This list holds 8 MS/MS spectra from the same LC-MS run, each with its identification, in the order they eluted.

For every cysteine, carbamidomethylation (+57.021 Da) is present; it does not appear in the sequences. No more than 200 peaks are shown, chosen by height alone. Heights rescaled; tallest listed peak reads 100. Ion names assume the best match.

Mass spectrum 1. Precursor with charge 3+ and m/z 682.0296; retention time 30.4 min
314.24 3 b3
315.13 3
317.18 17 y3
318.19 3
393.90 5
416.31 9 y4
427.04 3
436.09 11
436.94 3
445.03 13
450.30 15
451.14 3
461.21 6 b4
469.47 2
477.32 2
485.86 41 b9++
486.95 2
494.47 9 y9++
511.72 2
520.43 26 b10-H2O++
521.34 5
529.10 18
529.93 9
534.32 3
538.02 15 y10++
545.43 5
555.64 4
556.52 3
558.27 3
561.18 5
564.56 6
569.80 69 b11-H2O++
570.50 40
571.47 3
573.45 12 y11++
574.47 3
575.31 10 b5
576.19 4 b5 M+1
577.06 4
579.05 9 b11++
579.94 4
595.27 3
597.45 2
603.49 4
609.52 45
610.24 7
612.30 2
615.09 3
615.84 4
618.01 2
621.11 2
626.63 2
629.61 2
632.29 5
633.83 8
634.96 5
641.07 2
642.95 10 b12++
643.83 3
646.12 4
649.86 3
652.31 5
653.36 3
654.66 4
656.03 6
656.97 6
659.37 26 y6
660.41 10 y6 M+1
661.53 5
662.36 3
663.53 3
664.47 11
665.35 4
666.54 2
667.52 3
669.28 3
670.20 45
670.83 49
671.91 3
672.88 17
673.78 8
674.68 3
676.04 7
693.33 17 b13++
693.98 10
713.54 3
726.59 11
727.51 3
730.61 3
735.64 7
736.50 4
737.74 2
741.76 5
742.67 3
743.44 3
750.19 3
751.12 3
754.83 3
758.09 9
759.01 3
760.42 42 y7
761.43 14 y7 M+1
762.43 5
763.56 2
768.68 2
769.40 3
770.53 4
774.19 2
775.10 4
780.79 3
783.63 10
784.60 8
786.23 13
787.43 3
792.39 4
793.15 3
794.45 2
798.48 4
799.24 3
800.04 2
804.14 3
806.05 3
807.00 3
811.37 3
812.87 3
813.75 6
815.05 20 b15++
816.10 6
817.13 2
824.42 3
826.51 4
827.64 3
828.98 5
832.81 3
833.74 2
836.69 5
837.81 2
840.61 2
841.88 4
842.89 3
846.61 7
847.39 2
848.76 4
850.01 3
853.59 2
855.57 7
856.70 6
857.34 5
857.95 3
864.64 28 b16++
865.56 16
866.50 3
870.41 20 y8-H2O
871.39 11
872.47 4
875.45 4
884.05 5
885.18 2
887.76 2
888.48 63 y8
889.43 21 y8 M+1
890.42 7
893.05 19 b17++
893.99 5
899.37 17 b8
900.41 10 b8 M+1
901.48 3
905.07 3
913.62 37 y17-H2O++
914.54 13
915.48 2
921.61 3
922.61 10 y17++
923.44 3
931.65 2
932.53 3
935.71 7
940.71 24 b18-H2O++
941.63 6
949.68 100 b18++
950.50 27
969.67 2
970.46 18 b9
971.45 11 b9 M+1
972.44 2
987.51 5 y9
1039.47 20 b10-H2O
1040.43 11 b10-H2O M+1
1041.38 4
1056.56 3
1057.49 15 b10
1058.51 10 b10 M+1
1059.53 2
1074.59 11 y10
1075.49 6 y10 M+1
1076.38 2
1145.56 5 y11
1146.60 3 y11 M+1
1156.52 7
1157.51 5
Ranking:
* TVLM(+15.99)NPNIASVQTNEVGIK (prob. 0.99)
Modified residues: oxidation on M4
Molecular formula: C87H150N24O30S
Monoisotopic mass: 2043.0670 Da
Mass error: -0.0 ppm
Bond coverage: 14 of 18
Protein match: Carbamoyl-phosphate synthase [ammonia], mitochondrial (CPS1, A0A5F5PLR6)
Protein's organism: Equus caballus

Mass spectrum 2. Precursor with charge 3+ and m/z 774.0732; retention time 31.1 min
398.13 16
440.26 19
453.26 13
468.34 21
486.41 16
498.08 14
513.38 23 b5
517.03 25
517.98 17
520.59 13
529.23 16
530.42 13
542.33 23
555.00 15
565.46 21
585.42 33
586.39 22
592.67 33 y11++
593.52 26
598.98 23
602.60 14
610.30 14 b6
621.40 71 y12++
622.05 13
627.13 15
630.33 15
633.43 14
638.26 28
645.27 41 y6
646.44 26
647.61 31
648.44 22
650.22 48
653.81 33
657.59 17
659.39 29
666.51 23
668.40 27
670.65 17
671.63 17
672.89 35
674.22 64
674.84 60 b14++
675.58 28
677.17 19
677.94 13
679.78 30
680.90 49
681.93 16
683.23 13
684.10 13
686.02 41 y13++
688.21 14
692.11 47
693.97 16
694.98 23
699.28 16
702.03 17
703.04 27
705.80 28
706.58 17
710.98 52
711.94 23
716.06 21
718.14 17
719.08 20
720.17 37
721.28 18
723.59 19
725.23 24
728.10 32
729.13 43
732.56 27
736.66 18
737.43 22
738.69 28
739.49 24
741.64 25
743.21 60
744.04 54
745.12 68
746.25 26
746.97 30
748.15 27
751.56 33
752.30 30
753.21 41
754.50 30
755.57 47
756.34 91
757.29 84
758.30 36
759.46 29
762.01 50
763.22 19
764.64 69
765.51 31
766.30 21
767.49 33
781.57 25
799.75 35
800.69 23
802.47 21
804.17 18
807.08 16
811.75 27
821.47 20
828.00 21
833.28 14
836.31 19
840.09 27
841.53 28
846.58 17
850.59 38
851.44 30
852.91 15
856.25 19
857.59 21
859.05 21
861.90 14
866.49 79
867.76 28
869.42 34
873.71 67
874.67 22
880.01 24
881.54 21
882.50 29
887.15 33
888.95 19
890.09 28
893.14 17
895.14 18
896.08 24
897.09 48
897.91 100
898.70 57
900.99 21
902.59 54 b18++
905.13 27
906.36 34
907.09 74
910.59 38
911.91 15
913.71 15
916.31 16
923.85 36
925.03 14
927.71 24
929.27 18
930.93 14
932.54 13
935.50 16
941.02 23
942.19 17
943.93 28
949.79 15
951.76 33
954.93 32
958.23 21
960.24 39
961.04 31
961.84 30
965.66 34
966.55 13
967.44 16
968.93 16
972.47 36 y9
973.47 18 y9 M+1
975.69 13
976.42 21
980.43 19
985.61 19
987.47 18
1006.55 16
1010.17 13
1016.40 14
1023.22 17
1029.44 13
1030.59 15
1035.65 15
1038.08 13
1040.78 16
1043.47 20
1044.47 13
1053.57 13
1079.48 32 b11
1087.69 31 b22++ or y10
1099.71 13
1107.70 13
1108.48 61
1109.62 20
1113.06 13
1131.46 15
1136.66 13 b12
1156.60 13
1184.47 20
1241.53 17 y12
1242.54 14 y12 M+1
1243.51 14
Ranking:
* IKGDVPAVGLEGPDVDLQGPESK (prob. 0.99)
Modified residues: none
Molecular formula: C101H166N26O36
Monoisotopic mass: 2319.1958 Da
Mass error: +0.8 ppm
Bond coverage: 8 of 22
Protein match: AHNAK nucleoprotein (AHNAK, A0A3Q2HJF2)
Protein's organism: Equus caballus

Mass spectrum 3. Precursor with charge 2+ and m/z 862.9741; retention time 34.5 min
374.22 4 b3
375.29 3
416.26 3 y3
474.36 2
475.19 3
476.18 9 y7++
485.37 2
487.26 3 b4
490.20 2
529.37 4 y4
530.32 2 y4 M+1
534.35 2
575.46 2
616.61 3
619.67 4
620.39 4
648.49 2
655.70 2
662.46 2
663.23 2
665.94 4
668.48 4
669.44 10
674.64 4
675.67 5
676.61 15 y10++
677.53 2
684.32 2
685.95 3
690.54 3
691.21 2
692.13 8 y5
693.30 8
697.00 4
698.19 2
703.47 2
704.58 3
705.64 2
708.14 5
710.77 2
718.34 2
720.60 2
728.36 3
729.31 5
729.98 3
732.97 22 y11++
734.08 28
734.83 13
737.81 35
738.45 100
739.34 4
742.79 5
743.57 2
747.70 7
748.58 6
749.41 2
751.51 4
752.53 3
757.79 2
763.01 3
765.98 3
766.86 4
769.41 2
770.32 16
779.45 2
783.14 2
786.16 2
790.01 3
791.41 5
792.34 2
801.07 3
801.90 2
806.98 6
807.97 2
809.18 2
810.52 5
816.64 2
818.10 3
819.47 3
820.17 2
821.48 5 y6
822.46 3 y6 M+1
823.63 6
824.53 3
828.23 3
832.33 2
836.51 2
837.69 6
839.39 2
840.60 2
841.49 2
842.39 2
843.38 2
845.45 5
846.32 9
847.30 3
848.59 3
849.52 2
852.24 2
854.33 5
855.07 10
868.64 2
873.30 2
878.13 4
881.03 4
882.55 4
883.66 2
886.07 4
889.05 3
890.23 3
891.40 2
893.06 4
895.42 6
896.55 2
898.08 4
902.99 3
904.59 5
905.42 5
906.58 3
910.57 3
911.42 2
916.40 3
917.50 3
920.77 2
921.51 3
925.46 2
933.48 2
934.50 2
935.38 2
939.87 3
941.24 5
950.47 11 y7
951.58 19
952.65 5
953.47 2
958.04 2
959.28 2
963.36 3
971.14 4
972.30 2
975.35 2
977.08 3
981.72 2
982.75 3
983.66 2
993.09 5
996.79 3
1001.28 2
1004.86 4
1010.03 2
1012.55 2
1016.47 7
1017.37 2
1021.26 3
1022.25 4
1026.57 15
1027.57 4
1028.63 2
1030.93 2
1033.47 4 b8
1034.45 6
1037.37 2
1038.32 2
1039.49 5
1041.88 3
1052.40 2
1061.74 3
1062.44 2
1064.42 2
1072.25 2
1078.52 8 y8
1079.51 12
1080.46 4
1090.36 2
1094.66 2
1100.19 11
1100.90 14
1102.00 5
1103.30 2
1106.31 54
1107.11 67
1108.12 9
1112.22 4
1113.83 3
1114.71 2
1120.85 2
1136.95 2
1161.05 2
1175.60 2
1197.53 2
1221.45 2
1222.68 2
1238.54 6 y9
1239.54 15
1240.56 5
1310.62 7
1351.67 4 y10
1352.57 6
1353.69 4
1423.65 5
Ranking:
* IFILCKEEYLIQR (prob. 0.90)
Modified residues: only the fixed ones
Molecular formula: C80H129N19O21S
Monoisotopic mass: 1723.9331 Da
Mass error: +0.3 ppm
Bond coverage: 9 of 12
Protein match: Complement factor H (CFH, F7E3H8)
Protein's organism: Equus caballus

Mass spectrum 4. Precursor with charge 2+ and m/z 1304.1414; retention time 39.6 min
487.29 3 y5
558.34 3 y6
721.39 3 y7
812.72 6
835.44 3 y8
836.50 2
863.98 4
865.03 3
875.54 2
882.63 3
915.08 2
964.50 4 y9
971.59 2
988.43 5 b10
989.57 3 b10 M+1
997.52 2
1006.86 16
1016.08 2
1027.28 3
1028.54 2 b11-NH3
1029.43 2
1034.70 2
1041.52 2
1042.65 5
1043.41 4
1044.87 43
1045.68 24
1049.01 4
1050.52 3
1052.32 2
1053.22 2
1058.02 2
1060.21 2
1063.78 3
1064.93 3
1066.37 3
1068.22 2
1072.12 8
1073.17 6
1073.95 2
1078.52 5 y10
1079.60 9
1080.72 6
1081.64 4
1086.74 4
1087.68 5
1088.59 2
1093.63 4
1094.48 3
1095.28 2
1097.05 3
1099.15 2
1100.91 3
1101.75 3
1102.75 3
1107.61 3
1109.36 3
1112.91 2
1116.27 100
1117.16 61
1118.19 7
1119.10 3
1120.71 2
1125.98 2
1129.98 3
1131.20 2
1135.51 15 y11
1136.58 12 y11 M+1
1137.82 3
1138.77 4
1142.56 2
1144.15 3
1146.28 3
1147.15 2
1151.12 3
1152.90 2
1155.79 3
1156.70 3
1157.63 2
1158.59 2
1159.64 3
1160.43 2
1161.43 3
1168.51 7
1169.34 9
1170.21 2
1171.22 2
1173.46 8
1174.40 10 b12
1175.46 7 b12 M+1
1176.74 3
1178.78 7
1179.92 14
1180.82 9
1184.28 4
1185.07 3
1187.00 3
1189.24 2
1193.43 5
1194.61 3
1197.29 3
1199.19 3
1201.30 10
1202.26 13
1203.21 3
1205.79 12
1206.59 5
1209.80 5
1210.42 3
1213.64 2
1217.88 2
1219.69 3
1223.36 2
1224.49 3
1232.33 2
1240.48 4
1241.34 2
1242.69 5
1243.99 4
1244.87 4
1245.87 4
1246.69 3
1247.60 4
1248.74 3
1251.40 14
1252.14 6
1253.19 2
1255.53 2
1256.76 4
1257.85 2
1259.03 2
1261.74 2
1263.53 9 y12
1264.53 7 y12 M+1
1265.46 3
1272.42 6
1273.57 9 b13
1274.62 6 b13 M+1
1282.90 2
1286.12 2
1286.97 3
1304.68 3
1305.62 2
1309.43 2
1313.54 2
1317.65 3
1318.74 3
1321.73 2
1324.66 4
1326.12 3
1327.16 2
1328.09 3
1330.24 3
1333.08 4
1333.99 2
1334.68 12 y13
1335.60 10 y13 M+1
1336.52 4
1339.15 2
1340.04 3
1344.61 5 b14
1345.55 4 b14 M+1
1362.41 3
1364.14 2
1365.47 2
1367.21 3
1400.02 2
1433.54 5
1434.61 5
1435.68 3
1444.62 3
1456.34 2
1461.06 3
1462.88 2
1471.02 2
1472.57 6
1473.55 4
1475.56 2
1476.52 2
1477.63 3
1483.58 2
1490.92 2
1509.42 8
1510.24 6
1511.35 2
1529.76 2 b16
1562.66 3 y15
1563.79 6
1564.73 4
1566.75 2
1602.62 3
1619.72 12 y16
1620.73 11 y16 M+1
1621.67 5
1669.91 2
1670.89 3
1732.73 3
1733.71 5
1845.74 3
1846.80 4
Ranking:
* AVSSAM(+15.99)AQLLGEVAQGNENYAGIAAR (prob. 0.90)
Modified residues: oxidation on M6
Molecular formula: C109H179N33O39S
Monoisotopic mass: 2606.2759 Da
Mass error: -2.9 ppm
Bond coverage: 12 of 25
Protein match: Talin 1 (TLN1, A0A9L0T6A2)
Protein's organism: Equus caballus

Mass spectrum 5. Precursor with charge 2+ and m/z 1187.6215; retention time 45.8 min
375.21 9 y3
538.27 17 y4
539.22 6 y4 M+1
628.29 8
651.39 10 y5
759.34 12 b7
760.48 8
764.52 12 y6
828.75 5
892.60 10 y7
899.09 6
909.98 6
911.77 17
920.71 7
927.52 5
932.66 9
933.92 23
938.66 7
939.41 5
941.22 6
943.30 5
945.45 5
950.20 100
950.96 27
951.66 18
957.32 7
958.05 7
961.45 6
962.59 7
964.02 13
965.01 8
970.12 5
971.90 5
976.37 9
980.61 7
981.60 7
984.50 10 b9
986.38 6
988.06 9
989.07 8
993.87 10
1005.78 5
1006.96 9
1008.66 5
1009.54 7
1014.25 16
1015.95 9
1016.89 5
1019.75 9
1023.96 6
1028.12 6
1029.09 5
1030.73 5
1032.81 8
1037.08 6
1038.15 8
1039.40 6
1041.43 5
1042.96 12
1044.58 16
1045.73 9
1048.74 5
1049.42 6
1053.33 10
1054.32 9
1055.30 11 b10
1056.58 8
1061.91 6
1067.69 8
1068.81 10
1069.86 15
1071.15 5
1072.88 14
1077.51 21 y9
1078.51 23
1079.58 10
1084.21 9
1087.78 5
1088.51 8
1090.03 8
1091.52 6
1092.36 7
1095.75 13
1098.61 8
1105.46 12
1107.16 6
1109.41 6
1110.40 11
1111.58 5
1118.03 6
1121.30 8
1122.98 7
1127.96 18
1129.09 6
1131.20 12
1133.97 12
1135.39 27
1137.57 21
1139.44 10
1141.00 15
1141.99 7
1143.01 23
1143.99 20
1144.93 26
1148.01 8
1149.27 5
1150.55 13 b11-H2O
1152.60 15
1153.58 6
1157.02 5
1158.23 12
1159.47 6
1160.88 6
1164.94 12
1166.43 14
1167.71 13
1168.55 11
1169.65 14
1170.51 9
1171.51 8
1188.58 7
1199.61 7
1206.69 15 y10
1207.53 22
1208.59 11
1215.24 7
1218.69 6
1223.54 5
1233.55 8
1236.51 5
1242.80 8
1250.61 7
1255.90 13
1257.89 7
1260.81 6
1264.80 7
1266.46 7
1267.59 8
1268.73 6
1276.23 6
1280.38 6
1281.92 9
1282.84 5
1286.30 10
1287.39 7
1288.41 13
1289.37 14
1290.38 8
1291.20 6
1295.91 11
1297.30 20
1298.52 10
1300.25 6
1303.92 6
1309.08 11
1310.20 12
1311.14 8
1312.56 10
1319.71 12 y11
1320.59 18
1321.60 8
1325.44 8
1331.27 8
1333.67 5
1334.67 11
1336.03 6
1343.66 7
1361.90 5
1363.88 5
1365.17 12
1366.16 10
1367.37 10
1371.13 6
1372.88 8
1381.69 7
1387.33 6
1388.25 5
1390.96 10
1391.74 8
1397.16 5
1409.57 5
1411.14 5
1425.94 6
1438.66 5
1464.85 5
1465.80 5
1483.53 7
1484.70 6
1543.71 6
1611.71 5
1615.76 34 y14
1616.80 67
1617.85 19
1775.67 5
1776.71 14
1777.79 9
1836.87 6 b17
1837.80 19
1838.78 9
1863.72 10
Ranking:
* GVLELSCPQALEGQQLLYVTR (prob. 0.90)
Modified residues: only the fixed ones
Molecular formula: C104H172N28O33S
Monoisotopic mass: 2373.2362 Da
Mass error: -3.3 ppm
Bond coverage: 10 of 20
Protein match: Integrin subunit alpha 5 (ITGA5, A0A5F5PIJ7)
Protein's organism: Equus caballus

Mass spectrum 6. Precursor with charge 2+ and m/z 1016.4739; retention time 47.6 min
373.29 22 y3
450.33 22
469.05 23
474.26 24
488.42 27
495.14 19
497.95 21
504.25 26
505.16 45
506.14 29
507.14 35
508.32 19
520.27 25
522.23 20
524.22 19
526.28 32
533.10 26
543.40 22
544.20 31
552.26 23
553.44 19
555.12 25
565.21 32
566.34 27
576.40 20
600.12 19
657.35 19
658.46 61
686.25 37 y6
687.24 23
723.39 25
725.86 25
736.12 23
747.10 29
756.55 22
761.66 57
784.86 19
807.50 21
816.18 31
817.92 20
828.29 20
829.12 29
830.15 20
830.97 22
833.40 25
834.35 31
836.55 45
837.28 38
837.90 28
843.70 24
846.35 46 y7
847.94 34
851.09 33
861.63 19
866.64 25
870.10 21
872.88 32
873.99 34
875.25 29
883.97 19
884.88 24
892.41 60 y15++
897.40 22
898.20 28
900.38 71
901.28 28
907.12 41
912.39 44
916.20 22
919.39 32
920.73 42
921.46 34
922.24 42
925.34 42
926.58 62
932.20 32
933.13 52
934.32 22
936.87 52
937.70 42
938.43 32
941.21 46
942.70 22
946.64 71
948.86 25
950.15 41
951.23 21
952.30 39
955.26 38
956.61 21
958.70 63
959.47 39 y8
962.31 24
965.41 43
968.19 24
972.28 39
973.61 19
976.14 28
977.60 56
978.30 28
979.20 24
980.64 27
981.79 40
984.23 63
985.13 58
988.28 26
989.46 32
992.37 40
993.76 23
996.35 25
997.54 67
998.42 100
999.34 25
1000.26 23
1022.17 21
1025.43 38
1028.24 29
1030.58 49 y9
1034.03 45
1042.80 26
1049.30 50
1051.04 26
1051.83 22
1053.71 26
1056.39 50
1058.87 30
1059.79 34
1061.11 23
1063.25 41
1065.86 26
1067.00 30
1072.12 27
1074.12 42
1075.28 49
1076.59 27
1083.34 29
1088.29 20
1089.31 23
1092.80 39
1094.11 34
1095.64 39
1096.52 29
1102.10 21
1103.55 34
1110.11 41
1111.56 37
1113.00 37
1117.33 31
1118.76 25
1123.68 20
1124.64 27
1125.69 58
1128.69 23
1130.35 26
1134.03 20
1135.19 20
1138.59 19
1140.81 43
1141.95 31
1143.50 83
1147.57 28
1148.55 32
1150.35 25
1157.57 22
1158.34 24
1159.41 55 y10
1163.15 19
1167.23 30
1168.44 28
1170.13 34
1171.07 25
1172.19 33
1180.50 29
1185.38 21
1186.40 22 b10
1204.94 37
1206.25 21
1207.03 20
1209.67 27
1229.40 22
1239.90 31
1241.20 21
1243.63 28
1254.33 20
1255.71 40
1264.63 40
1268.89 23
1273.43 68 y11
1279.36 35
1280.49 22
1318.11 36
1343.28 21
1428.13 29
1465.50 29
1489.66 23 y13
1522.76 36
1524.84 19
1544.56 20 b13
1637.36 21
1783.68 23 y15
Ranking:
* TM(+15.99)M(+15.99)FSENEALCVVDLLK (prob. 0.90)
Modified residues: oxidation on M2 and oxidation on M3
Molecular formula: C86H142N20O30S3
Monoisotopic mass: 2030.9363 Da
Mass error: -1.5 ppm
Bond coverage: 10 of 16

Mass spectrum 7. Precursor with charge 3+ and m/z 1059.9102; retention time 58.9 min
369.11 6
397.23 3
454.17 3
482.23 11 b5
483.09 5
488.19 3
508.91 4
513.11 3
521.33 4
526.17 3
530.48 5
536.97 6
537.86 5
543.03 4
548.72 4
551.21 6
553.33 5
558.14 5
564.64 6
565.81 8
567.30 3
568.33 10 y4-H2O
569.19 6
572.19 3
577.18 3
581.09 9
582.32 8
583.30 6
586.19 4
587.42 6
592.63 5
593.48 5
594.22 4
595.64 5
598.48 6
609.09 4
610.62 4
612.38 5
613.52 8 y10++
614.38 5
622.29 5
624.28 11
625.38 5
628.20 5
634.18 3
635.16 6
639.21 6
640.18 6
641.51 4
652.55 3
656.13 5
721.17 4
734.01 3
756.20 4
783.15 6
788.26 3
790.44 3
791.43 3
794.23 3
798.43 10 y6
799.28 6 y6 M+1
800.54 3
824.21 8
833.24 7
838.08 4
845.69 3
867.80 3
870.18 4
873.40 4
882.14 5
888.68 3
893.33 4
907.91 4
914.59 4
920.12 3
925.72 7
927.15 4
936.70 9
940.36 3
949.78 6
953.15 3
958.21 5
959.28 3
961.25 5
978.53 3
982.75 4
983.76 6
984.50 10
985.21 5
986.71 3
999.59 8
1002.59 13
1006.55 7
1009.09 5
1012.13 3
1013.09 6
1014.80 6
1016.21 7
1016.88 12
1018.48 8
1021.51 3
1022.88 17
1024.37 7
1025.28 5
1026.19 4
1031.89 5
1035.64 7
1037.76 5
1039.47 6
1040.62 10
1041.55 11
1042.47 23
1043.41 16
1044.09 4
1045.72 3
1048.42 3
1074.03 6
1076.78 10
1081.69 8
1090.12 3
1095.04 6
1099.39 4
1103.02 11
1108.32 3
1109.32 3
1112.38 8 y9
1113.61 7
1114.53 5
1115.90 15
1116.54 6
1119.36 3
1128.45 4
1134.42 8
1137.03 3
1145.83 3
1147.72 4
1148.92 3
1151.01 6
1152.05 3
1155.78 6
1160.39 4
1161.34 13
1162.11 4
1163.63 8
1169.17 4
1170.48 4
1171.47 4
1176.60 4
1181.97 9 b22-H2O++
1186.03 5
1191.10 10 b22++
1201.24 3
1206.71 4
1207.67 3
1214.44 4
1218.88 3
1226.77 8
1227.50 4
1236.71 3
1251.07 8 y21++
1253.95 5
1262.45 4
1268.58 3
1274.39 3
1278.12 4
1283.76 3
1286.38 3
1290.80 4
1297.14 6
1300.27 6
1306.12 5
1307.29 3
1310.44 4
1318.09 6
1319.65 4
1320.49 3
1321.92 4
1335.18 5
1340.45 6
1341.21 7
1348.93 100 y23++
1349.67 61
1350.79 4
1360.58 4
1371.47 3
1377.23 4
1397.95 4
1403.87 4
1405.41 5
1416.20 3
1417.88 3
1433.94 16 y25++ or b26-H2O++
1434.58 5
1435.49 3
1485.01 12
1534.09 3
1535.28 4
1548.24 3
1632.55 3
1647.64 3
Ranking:
* LPTGLPVSLLTLYLDNNKISNIPDEYFK (prob. 0.90)
Modified residues: none
Molecular formula: C148H233N33O44
Monoisotopic mass: 3176.7009 Da
Mass error: +2.5 ppm
Bond coverage: 5 of 27
Protein match: Lumican (LUM, A0A9L0T021)
Protein's organism: Equus caballus

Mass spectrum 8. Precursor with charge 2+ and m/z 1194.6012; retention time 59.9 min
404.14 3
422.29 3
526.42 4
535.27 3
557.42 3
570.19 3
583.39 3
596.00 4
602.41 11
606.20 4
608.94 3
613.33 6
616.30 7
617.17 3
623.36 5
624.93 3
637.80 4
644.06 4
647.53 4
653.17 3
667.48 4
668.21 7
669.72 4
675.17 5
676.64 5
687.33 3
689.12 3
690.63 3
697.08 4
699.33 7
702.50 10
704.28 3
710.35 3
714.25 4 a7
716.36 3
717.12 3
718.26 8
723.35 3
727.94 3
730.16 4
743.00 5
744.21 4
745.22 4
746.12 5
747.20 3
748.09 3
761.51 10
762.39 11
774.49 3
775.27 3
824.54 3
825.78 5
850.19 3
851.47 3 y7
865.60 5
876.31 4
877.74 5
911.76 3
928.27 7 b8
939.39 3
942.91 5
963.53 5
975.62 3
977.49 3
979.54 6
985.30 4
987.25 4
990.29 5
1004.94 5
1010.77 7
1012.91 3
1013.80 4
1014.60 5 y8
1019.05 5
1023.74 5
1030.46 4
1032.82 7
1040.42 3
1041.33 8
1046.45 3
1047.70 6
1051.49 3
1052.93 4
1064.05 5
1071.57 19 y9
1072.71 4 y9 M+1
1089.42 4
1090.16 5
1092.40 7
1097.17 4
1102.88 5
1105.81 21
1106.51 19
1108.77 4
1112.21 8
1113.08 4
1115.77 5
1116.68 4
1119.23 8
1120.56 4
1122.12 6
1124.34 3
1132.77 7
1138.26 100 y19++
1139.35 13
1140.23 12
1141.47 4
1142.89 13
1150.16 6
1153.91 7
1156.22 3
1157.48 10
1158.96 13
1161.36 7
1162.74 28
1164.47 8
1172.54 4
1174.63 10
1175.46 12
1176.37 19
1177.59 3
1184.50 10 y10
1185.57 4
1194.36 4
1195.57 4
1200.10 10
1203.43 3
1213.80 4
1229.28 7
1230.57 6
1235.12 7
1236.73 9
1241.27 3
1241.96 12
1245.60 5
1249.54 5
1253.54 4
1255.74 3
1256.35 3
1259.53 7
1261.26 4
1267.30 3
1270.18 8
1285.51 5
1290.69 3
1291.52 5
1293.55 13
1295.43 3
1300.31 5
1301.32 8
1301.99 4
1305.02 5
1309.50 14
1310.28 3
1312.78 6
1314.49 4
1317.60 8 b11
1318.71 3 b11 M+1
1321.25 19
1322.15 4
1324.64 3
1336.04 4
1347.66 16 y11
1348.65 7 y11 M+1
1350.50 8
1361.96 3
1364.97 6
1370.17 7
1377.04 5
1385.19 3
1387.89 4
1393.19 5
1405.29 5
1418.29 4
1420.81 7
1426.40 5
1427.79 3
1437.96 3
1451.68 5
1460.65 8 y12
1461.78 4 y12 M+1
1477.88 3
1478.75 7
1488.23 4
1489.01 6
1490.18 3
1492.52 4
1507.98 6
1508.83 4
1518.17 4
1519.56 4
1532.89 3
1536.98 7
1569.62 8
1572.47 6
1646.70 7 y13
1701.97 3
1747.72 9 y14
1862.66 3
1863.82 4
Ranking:
* IPPAM(+15.99)DTWLYLGYEYVTAIR (prob. 0.90)
Modified residues: oxidation on M5
Molecular formula: C113H166N24O31S
Monoisotopic mass: 2387.1872 Da
Mass error: +0.3 ppm
Bond coverage: 9 of 19

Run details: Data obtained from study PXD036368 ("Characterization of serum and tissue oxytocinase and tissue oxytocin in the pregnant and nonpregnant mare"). Sample source (organism): Equus caballus. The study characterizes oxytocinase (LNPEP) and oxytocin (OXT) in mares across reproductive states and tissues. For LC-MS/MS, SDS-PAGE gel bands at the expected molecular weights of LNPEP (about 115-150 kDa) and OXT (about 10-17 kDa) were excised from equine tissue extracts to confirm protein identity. The peptides come from proteins digested with trypsin. Instrument = Orbitrap Fusion. Fragment m/z values are accurate only to about 0.5.